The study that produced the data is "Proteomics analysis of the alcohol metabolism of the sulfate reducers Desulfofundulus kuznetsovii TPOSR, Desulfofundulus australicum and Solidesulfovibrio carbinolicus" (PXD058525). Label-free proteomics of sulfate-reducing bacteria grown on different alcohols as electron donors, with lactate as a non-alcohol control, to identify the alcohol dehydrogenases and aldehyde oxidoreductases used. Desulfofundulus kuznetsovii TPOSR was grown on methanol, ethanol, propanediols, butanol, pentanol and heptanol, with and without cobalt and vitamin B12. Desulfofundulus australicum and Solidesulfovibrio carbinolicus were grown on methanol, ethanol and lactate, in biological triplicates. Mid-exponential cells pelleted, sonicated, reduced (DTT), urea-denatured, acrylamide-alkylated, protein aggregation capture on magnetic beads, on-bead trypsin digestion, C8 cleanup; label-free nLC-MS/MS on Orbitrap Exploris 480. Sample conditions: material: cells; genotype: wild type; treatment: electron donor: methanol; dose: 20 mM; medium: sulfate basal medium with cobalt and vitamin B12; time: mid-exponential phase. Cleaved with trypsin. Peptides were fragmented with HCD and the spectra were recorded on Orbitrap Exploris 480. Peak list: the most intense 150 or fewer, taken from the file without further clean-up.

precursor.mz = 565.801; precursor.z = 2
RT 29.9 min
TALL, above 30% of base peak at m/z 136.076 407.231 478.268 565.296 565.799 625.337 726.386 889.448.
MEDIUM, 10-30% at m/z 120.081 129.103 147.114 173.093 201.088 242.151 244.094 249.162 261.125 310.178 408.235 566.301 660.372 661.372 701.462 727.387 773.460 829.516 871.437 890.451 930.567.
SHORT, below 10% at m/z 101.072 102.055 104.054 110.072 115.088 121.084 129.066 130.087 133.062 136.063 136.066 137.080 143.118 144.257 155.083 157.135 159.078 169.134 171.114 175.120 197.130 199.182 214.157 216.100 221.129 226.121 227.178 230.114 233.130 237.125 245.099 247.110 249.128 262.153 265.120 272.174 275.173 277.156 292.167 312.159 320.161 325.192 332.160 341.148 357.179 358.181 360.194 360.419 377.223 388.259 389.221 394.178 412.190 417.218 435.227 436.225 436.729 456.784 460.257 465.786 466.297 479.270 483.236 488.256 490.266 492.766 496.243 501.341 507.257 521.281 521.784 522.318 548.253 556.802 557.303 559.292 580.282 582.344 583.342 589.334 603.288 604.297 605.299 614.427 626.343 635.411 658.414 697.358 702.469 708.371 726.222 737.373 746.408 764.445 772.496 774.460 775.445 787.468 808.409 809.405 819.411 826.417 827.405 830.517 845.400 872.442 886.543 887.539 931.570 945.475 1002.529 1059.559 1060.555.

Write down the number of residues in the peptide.
10 residues.

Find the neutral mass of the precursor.
The neutral mass is 1129.587 Da, from (m/z − 1.00728) × 2.

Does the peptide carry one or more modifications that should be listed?
No, none to report.

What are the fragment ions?
ion	m/z
y3	407.231
y6	726.386
prec++	565.799
y7	889.448
Imm-Y	136.076
y4	478.268
y5	625.337
y7 iso1	890.451
b3	242.151
prec++ iso1	566.301
y6 iso1	727.387
y1	147.114
Imm-F	120.081
int(LY-CO)	249.162
y7-H2O	871.437
y3 iso1	408.235
y1-H2O	129.103
int(PY)	261.125
y2	310.178
b2	129.066
int(GL-CO)	143.118
int(PY-CO)	233.130
y9	1059.559
y8-H2O++	492.766
y5 iso1	626.343
y4 iso1	479.270
int(YT-CO)	237.125
int(YT)	265.120
y7-H2O iso1	872.442
int(YTF)	412.190
y3-H2O	389.221
int(GL)	171.114
y7-H2O++	436.225
int(YTF-H2O)	394.178
y1-NH3	130.087
a2	101.072
y8	1002.529
int(LY)	277.156
y6-H2O	708.371
y9 iso1	1060.555
int(YT-H2O)	247.110
y9-H2O++	521.281
a3	214.157
y4-H2O	460.257
Imm-Y iso1	137.080
int(APY)	332.160
y2-H2O	292.167
b5-H2O	488.256
y7-H2O++ iso1	436.729
int(TFA)	320.161
int(TFAP)	417.218
Imm-F iso1	121.084
int(GLYT)	435.227
y9-H2O++ iso1	521.784

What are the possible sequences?
  AGLYTFAPYK (prob. 99%)
Likely interfering peptide: DQLIAVIDSR, charge 2, m/z 565.32; its peaks: y1 175.120, b2 244.094, y2 262.153, b3 357.179, y4 490.266, y5 589.334, y6 660.372, y7 773.460, y8 886.543